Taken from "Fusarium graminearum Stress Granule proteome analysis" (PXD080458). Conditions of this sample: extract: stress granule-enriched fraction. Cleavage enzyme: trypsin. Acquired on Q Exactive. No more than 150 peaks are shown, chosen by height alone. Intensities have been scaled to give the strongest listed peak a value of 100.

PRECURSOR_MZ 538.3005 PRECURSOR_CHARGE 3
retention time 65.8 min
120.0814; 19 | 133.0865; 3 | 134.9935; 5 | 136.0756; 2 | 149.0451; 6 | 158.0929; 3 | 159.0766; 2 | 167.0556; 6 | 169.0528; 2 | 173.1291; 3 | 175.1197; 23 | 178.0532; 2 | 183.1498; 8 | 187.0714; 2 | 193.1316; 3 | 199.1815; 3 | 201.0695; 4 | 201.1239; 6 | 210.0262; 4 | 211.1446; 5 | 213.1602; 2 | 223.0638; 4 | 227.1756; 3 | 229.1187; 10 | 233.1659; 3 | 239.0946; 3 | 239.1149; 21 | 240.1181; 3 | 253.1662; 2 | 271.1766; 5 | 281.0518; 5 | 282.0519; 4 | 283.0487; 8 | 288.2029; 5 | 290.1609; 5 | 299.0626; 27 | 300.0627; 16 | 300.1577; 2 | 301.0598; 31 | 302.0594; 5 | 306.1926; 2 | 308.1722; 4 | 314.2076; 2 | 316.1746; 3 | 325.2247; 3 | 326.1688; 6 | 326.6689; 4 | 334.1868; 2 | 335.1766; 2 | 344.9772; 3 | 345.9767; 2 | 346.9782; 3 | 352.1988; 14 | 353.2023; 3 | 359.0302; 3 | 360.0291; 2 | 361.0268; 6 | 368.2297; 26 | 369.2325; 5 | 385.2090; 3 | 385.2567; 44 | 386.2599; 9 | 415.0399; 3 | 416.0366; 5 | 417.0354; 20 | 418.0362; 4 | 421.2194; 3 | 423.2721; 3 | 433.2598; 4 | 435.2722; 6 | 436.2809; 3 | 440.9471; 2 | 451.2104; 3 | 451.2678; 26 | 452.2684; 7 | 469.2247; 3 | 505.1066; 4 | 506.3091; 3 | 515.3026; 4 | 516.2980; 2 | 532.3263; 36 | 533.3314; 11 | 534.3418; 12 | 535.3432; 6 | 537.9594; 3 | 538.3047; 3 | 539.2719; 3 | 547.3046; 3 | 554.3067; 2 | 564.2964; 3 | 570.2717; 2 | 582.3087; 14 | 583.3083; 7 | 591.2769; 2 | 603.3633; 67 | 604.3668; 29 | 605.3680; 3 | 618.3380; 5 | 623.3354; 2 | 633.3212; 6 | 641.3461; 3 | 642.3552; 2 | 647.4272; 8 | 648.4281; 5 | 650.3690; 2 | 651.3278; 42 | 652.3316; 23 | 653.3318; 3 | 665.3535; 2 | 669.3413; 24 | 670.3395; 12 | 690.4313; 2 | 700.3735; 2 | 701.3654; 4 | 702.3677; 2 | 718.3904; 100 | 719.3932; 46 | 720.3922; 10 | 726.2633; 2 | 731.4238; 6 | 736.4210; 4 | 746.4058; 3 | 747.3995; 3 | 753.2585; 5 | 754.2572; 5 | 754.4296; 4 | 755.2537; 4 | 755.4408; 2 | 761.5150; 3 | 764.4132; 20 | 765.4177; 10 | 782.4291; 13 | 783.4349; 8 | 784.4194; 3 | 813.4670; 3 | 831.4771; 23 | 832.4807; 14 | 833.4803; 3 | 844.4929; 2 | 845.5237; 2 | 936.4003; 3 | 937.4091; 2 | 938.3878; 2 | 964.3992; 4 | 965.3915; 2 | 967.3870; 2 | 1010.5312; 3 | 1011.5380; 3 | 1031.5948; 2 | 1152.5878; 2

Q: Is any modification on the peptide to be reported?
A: Modifications to report: none.

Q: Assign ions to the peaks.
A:
175.1197: y(1) +R
288.2029: y(2) +L
385.2567: y(3) +P
193.1316: y(3)^2
532.3263: y(4) +F
603.3633: y(5) +A
718.3904: y(6) +D
831.4771: y(7) +I
1031.5948: y(9) +SL
516.2980: y(9)^2
239.1149: b(2) +HT
352.1988: b(3) +I
451.2678: b(4) +V
582.3087: b(5) +M
669.3413: b(6) +S
335.1766: b(6)^2
782.4291: b(7) +L
1010.5312: b(9) +ID
158.0929: y(1)-NH3
271.1766: y(2)-NH3
368.2297: y(3)-NH3
515.3026: y(4)-NH3
700.3735: y(6)-H2O
701.3654: y(6)-NH3
813.4670: y(7)-H2O
334.1868: b(3)-H2O
433.2598: b(4)-H2O
564.2964: b(5)-H2O
651.3278: b(6)-H2O
326.1688: b(6)-H2O^2
764.4132: b(7)-H2O
423.2721: a(4)
641.3461: a(6)
754.4296: a(7)
538.3047: parent^3
159.0766: internal-DA-CO
173.1291: internal-SL-CO
183.1498: internal-PL-CO
187.0714: internal-DA
199.1815: internal-LI-CO
201.1239: internal-SL
211.1446: internal-PL
213.1602: internal-IV
227.1756: internal-LI
229.1187: internal-ID
300.1577: internal-IDA
314.2076: internal-TIV
120.0814: Imm-F
240.1181: b(2) iso1
326.6689: b(6)-H2O^2 iso1
353.2023: b(3) iso1
369.2325: y(3)-NH3 iso1
386.2599: y(3) iso1
452.2684: b(4) iso1
533.3314: y(4) iso1
583.3083: b(5) iso1
604.3668: y(5) iso1
605.3680: y(5) iso2
642.3552: a(6) iso1
652.3316: b(6)-H2O iso1
653.3318: b(6)-H2O iso2
670.3395: b(6) iso1
702.3677: y(6)-NH3 iso1
719.3932: y(6) iso1
720.3922: y(6) iso2
765.4177: b(7)-H2O iso1
783.4349: b(7) iso1
832.4807: y(7) iso1
833.4803: y(7) iso2
1011.5380: b(9) iso1

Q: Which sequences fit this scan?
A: HTIVMSLIDAFPLR - very strong

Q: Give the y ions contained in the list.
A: y1, y2, y3, y4, y5, y6, y7 and y9.